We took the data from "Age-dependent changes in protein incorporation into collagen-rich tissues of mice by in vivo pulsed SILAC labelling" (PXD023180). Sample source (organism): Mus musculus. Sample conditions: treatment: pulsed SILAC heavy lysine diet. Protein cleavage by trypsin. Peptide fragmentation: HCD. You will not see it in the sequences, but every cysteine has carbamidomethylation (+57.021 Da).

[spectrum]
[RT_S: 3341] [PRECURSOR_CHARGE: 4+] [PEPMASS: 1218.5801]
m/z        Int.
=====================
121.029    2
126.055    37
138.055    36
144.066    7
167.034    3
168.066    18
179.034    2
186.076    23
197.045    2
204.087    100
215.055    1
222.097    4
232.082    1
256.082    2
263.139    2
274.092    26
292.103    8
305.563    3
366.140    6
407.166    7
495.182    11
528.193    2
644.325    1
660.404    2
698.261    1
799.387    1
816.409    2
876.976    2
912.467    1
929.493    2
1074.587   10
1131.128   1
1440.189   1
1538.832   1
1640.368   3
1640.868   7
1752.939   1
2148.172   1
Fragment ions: no ion series assigned
Candidates, best first: no confident match